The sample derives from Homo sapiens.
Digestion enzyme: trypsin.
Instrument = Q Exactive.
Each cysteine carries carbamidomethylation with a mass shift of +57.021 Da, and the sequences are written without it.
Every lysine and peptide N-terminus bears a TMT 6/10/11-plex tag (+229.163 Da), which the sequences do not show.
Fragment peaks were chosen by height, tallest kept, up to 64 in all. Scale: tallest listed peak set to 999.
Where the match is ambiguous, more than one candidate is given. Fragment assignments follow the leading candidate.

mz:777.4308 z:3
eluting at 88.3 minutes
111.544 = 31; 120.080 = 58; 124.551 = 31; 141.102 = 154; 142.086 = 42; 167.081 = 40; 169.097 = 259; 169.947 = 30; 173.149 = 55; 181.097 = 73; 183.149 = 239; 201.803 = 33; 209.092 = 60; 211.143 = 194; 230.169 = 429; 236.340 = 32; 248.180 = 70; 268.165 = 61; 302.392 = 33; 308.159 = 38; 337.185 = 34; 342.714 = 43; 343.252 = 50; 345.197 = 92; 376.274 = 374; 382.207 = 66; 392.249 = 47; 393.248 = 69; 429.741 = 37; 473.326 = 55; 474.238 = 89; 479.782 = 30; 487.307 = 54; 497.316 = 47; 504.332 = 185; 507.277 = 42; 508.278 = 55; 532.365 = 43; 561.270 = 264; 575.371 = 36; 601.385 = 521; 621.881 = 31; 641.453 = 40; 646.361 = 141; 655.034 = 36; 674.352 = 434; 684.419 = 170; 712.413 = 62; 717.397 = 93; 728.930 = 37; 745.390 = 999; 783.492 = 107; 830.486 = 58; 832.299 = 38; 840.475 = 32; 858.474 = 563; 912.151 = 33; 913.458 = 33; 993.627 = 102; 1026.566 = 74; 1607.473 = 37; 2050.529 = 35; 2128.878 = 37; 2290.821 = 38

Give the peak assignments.
376.27 → y_1
504.33 → y_2
601.39 → y_3
345.20 → b_1
474.24 → b_2
561.27 → b_3
674.35 → b_4
745.39 → b_5
858.47 → b_6
1026.57 → b_8
487.31 → y_2-NH3
684.42 → y_4-H3PO4
342.71 → y_4-H3PO4^2
783.49 → y_5-H3PO4
392.25 → y_5-H3PO4^2
993.63 → y_7-H3PO4
497.32 → y_7-H3PO4^2
646.36 → a_4
717.40 → a_5
141.10 → internal PA-CO
169.10 → internal PA
183.15 → internal LP-CO
211.14 → internal LP
268.17 → internal PAV
382.21 → internal PAVN
230.17 → tag ion

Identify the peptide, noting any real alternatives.
DESLALPAVNPLVT(+79.97)PQK (confidence 0.99)

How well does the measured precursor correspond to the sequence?
Against the calculated m/z of 777.4306, the error is +0.2 ppm.